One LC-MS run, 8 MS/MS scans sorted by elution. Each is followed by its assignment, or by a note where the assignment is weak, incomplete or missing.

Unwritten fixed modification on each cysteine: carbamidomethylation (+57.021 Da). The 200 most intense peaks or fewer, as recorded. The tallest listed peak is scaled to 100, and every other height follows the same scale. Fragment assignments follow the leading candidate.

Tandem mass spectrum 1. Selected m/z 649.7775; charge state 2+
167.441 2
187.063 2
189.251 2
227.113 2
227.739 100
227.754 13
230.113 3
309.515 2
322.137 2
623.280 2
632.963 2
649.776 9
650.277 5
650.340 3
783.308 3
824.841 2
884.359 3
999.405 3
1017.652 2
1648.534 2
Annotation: 623.280 [y5], 649.776 [prec(2+)], 650.277 [prec(2+) isotope], 783.308 [y6], 884.359 [y7]
Proposed peptide: AGATNTCTQCSK, 0.90

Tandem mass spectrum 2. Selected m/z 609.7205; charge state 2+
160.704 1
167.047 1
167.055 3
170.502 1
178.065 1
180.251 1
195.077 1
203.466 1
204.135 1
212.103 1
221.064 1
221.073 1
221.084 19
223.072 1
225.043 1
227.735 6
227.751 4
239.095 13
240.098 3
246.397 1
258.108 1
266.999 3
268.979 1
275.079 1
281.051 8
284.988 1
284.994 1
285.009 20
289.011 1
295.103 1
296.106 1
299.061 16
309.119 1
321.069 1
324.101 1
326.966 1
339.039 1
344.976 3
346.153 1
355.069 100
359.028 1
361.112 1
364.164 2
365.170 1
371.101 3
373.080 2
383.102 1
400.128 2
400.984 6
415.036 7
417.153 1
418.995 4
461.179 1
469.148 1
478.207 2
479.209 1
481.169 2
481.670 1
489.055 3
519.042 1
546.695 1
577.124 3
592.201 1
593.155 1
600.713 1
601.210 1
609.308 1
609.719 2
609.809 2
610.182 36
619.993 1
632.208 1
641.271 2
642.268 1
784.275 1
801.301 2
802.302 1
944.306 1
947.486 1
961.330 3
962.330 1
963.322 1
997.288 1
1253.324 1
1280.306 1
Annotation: 204.135 [y2], 258.108 [b2], 346.153 [y3-H2O], 364.164 [y3], 365.170 [y3 isotope], 400.128 [b3-H2O], 461.179 [y4-NH3], 478.207 [y4], 479.209 [y4 isotope], 481.169 [y7(2+)], 481.670 [y7(2+) isotope], 600.713 [prec-H2O(2+)], 601.210 [prec-H2O(2+) isotope], 609.719 [prec(2+)], 641.271 [y5], 642.268 [y5 isotope], 784.275 [y6-NH3], 801.301 [y6], 802.302 [y6 isotope], 944.306 [y7-NH3], 961.330 [y7], 962.330 [y7 isotope], 997.288 [b7-H2O]
Proposed peptide: EQCCYNCGK, 0.90

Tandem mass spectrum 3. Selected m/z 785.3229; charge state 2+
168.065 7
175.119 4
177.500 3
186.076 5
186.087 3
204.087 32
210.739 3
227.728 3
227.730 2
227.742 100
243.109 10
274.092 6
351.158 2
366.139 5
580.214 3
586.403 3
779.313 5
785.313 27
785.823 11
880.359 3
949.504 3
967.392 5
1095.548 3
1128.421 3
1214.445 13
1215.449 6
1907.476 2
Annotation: 175.119 [y1], 243.109 [b3], 779.313 [y6], 880.359 [y7], 967.392 [y8], 1214.445 [y10], 1215.449 [y10 isotope]
Proposed peptide: GGQISCSTNQDSCR, 0.90

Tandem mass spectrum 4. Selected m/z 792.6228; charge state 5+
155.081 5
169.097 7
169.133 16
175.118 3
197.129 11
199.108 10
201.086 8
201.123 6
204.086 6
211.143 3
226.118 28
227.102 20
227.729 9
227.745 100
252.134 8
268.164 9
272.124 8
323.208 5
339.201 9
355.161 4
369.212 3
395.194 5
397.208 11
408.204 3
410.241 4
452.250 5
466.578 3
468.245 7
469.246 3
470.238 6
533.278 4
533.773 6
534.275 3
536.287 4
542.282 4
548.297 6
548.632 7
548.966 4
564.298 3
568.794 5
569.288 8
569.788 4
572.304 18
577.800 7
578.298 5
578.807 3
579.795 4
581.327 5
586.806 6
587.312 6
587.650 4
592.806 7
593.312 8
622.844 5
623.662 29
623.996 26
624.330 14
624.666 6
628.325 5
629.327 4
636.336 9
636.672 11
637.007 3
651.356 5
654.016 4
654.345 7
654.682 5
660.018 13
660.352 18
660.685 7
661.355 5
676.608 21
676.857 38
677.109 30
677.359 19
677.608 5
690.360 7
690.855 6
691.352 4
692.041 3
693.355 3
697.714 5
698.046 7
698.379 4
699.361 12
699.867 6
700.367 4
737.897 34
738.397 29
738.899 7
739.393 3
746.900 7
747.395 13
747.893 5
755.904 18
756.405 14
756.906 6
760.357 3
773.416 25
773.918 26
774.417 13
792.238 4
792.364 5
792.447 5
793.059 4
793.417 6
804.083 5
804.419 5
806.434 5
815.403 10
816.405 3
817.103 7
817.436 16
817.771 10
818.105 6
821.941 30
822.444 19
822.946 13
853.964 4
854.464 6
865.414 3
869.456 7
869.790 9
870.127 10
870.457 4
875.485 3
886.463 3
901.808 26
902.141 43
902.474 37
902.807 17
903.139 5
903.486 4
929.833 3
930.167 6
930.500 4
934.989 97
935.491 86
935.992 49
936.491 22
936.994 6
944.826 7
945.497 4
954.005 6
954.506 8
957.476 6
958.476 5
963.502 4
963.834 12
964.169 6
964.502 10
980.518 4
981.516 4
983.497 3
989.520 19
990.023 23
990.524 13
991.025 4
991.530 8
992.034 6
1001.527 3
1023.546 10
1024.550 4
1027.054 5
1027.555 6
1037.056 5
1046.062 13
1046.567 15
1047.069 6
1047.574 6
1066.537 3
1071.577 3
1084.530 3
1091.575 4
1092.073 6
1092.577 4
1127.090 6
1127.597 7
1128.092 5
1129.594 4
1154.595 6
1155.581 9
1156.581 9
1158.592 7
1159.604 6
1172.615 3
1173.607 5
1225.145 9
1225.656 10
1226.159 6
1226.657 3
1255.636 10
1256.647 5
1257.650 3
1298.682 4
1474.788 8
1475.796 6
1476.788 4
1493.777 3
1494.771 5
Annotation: 155.081 [internal-GP], 169.097 [internal-PA], 169.133 [internal-PV-CO], 197.129 [internal-PV], 199.108 [internal-PT], 201.086 [internal-AE], 201.123 [y2-NH3], 211.143 [internal-LP], 226.118 [b2], 227.102 [internal-PE], 268.164 [internal-PVA], 272.124 [internal-AEA], 323.208 [internal-PPK], 339.201 [internal-PQL], 355.161 [internal-PEQ], 395.194 [internal-PEPA], 397.208 [internal-PVAE], 408.204 [b8-NH3(2+)], 410.241 [internal-APQL], 452.250 [internal-PPKE], 468.245 [internal-LPEQ], 469.246 [internal-LPEQ isotope], 542.282 [b11-H2O(2+)], 548.297 [y16(3+)], 548.632 [y16(3+) isotope], 548.966 [y16(3+) 2nd isotope], 572.304 [y5], 577.800 [b12-H2O(2+)], 578.298 [b12-H2O(2+) isotope], 581.327 [internal-PVAEAL], 586.806 [b12(2+)], 587.312 [b12(2+) isotope], 623.662 [y18(3+)], 623.996 [y18(3+) isotope], 624.330 [y18(3+) 2nd isotope], 624.666 [y18(3+) 3rd isotope], 636.336 [internal-PPKEPS], 690.360 [b14-H2O(2+)], 690.855 [b14-H2O(2+) isotope], 691.352 [b14-H2O(2+) 2nd isotope], 699.361 [b14(2+)], 699.867 [b14(2+) isotope], 700.367 [b14(2+) 2nd isotope], 737.897 [y14(2+)], 738.397 [y14(2+) isotope], 738.899 [y14(2+) 2nd isotope], 746.900 [b15-H2O(2+)], 747.395 [b15-NH3(2+)], 747.893 [b15-NH3(2+) isotope], 755.904 [b15(2+)], 756.405 [b15(2+) isotope], 756.906 [b15(2+) 2nd isotope], 773.416 [y15(2+)], 773.918 [y15(2+) isotope], 774.417 [y15(2+) 2nd isotope], 815.403 [b8-NH3], 816.405 [b8-NH3 isotope], 817.103 [y24(3+)], 817.436 [y24(3+) isotope], 817.771 [y24(3+) 2nd isotope], 818.105 [y24(3+) 3rd isotope], 821.941 [y16(2+)], 822.444 [y16(2+) isotope], 822.946 [y16(2+) 2nd isotope], 853.964 [b17(2+)], 854.464 [b17(2+) isotope], 886.463 [y17(2+)], 929.833 [y27(3+)], 930.167 [y27(3+) isotope], 930.500 [y27(3+) 2nd isotope], 934.989 [y18(2+)], 935.491 [y18(2+) isotope], 935.992 [y18(2+) 2nd isotope], 936.491 [y18(2+) 3rd isotope], 945.497 [b19-NH3(2+)], 954.005 [b19(2+)], 954.506 [b19(2+) isotope], 980.518 [b20-H2O(2+)], 983.497 [b10-NH3], 989.520 [b20(2+)], 990.023 [b20(2+) isotope], 990.524 [prec(4+)], 1023.546 [y10], 1024.550 [y10 isotope], 1027.054 [y20(2+)], 1027.555 [y20(2+) isotope], 1037.056 [b21-H2O(2+)], 1046.062 [b21(2+)], 1046.567 [b21(2+) isotope], 1047.069 [b21(2+) 2nd isotope], 1047.574 [b21(2+) 3rd isotope], 1091.575 [y21(2+)], 1092.073 [y21(2+) isotope], 1092.577 [y21(2+) 2nd isotope], 1127.090 [y22(2+)], 1127.597 [y22(2+) isotope], 1128.092 [y22(2+) 2nd isotope], 1154.595 [b12-H2O], 1155.581 [b12-NH3], 1156.581 [b12-NH3 isotope], 1172.615 [b12], 1225.145 [y24(2+)], 1225.656 [y24(2+) isotope], 1226.159 [y24(2+) 2nd isotope], 1226.657 [y24(2+) 3rd isotope], 1474.788 [y14], 1475.796 [y14 isotope], 1476.788 [y14 2nd isotope], 1493.777 [b15-NH3], 1494.771 [b15-NH3 isotope]
Proposed peptide: QPTLHGPTPATAPQLPVAEALPEPAPPKEPSGPLPEQAK, 0.90

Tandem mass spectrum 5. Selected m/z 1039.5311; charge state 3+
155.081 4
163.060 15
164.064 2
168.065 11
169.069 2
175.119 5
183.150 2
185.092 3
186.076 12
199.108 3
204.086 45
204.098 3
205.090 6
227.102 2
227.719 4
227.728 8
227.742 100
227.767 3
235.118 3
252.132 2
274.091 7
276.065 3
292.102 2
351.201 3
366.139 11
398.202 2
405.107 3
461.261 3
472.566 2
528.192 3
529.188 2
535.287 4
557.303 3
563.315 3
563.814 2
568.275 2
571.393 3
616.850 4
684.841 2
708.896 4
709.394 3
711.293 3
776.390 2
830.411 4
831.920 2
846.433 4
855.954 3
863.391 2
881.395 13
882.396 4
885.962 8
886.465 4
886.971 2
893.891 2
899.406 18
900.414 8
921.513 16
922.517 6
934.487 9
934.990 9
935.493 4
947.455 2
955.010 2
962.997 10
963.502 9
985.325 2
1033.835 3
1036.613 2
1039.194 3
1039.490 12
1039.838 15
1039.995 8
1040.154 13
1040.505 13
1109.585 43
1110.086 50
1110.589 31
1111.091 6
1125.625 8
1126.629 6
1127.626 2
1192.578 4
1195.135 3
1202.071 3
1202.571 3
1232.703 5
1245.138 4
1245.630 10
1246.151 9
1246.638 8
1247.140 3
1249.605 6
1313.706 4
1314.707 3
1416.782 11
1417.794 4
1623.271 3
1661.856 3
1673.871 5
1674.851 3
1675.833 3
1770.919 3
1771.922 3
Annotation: 175.119 [y1], 252.132 [internal-GPP], 351.201 [internal-PPVG], 461.261 [y9(2+)], 557.303 [y5], 563.315 [internal-PTLPGP], 616.850 [y12(2+)], 708.896 [y14(2+)], 709.394 [y14(2+) isotope], 711.293 [b8-H2O], 881.395 [b10-H2O], 882.396 [b10-H2O isotope], 885.962 [y17(2+)], 886.465 [y17(2+) isotope], 886.971 [y17(2+) 2nd isotope], 899.406 [b10], 900.414 [b10 isotope], 921.513 [y9], 922.517 [y9 isotope], 934.487 [y18(2+)], 934.990 [y18(2+) isotope], 935.493 [y18(2+) 2nd isotope], 962.997 [y19(2+)], 963.502 [y19(2+) isotope], 1109.585 [y22(2+)], 1110.086 [y22(2+) isotope], 1110.589 [y22(2+) 2nd isotope], 1111.091 [y22(2+) 3rd isotope], 1192.578 [b13], 1232.703 [y12], 1249.605 [b14], 1416.782 [y14], 1417.794 [y14 isotope], 1673.871 [y16], 1770.919 [y17], 1771.922 [y17 isotope]
Proposed peptide: GSGTPEAEGLPPVGPPPCPSPTLPGPLPTPSR, 0.90

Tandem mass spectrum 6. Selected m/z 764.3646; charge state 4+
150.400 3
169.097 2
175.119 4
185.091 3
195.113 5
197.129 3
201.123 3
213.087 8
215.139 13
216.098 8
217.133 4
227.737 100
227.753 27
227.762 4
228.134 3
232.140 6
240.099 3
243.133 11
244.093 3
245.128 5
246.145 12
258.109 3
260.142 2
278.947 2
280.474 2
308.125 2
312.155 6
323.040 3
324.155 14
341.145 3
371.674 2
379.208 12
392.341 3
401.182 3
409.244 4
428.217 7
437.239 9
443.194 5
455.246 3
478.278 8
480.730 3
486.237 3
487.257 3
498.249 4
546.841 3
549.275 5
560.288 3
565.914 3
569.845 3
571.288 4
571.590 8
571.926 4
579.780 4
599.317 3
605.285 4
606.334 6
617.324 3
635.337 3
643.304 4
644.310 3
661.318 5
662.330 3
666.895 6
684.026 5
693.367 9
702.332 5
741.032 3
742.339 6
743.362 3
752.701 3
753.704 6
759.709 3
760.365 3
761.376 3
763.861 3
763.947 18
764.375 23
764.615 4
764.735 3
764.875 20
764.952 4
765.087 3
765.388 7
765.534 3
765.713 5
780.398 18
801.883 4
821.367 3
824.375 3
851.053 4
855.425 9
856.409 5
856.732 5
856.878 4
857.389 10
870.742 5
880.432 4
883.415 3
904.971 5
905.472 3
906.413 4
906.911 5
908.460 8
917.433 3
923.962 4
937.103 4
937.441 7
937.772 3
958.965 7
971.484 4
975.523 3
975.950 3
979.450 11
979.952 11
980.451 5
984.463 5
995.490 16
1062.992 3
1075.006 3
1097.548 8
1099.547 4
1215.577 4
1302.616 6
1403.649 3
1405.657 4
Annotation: 215.139 [a2], 228.134 [y2-H2O], 243.133 [b2], 246.145 [y2], 428.217 [y4-NH3], 487.257 [b4], 643.304 [b6-H2O], 661.318 [b6], 742.339 [y7-NH3], 855.425 [b8], 979.450 [y19(2+)], 979.952 [y19(2+) isotope], 980.451 [y19(2+) 2nd isotope], 984.463 [b9], 995.490 [b18-H2O(2+)], 1097.548 [b10]
Proposed peptide: IEPFSSPPELPDVMKPQDSGGSANEQAVQ, 0.90

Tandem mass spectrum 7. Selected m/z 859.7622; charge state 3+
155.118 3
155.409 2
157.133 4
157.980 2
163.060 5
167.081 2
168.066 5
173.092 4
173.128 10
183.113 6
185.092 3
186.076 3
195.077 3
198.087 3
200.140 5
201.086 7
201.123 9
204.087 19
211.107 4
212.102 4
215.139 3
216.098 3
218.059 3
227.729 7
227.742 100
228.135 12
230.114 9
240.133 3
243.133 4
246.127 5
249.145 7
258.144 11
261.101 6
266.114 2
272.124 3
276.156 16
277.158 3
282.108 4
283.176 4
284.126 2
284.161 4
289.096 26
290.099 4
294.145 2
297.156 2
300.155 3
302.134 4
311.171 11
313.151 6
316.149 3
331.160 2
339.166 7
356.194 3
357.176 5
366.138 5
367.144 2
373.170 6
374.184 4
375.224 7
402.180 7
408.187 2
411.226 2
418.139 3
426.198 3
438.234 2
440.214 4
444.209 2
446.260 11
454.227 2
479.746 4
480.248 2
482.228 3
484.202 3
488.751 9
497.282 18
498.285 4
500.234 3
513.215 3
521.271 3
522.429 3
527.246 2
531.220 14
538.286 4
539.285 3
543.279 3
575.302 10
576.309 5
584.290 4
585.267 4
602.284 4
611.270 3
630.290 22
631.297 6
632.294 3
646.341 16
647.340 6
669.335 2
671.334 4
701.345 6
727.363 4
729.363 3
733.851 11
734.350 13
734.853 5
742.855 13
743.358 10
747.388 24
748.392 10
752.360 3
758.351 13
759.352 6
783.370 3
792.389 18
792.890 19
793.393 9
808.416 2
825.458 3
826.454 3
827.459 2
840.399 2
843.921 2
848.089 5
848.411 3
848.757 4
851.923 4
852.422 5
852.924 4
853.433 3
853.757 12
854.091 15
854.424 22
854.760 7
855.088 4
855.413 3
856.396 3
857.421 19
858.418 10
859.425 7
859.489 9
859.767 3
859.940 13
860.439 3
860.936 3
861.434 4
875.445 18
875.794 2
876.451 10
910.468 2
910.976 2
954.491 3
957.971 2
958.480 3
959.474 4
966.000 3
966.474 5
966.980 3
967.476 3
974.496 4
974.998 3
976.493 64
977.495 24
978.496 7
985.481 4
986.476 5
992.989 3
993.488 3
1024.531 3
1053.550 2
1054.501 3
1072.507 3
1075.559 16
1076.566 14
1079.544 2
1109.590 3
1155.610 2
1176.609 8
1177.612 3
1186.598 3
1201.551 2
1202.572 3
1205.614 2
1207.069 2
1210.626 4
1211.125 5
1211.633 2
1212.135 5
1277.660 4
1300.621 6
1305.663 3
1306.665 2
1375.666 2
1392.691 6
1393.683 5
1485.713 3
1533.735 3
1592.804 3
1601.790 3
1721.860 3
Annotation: 173.092 [internal-TA], 173.128 [internal-SL-CO], 183.113 [internal-SL-H2O], 198.087 [internal-QS-H2O], 200.140 [internal-VQ-CO], 201.086 [internal-AE], 201.123 [internal-SL], 212.102 [internal-TQ-H2O], 215.139 [internal-IE-CO], 216.098 [internal-QS], 218.059 [internal-GC], 228.135 [internal-VQ], 230.114 [internal-TQ], 243.133 [internal-IE], 258.144 [y2-H2O], 261.101 [a3], 272.124 [internal-AEA], 276.156 [y2], 277.158 [y2 isotope], 284.126 [internal-TAE-H2O], 289.096 [b3], 290.099 [b3 isotope], 300.155 [internal-EAV], 302.134 [internal-TAE], 313.151 [internal-TQT-H2O], 316.149 [internal-SLD], 331.160 [internal-TQT], 339.166 [internal-EVQ-H2O], 356.194 [internal-QVQ], 357.176 [internal-EVQ], 373.170 [internal-TAEA], 374.184 [a4], 375.224 [y3], 402.180 [b4], 444.209 [internal-QSLD], 446.260 [y4], 479.746 [y9-H2O(2+)], 480.248 [y9-H2O(2+) isotope], 488.751 [y9(2+)], 513.215 [b5-H2O], 531.220 [b5], 538.286 [y10(2+)], 575.302 [y5], 576.309 [y5 isotope], 630.290 [b6], 631.297 [b6 isotope], 646.341 [y6], 647.340 [y6 isotope], 747.388 [y7], 748.392 [y7 isotope], 758.351 [b7], 759.352 [b7 isotope], 840.399 [b8-NH3], 851.923 [y16-H2O(2+)], 852.422 [y16-NH3(2+)], 852.924 [y16-NH3(2+) isotope], 853.433 [y16-NH3(2+) 2nd isotope], 853.757 [prec-H2O(3+)], 854.091 [prec-H2O(3+) isotope], 854.424 [prec-H2O(3+) 2nd isotope], 854.760 [prec-H2O(3+) 3rd isotope], 857.421 [b8], 858.418 [b8 isotope], 859.425 [b8 2nd isotope], 859.767 [prec(3+)], 875.445 [y8], 876.451 [y8 isotope], 910.468 [y17(2+)], 910.976 [y17(2+) isotope], 958.480 [y9-H2O], 959.474 [y9-NH3], 974.496 [y18(2+)], 974.998 [y18(2+) isotope], 976.493 [y9], 977.495 [y9 isotope], 978.496 [y9 2nd isotope], 985.481 [b9], 1054.501 [b10-H2O], 1072.507 [b10], 1075.559 [y10], 1076.566 [y10 isotope], 1079.544 [y20-H2O(2+)], 1176.609 [y11], 1177.612 [y11 isotope], 1277.660 [y12], 1300.621 [b12], 1375.666 [y13-NH3], 1392.691 [y13], 1393.683 [y13 isotope], 1592.804 [y15], 1601.790 [b15]
Proposed peptide: AGCIEVQVQSLDTTVTQTAEAVEK, 0.99

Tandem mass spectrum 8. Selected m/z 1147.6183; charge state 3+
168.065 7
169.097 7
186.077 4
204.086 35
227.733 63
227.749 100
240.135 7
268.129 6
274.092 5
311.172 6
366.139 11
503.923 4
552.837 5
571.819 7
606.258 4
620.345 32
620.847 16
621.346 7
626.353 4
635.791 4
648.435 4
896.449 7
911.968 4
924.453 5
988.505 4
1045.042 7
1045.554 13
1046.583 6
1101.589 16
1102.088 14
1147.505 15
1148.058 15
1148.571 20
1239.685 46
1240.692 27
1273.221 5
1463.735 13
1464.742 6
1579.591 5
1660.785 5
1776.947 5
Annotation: 240.135 [internal-APA], 571.819 [y12(2+)], 620.345 [y13(2+)], 620.847 [y13(2+) isotope], 621.346 [y13(2+) 2nd isotope], 626.353 [internal-PSTVQL], 896.449 [b9], 988.505 [b19(2+)], 1045.042 [b20(2+)], 1101.589 [b21(2+)], 1102.088 [b21(2+) isotope], 1239.685 [y13], 1240.692 [y13 isotope], 1273.221 [y25(2+)], 1463.735 [b14], 1464.742 [b14 isotope]
Proposed peptide: HGLSSVDSLPLDELPSTVQLLPPPTPAPAPAPAR, 0.60

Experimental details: The protease here was trypsin. Frag. method: HCD.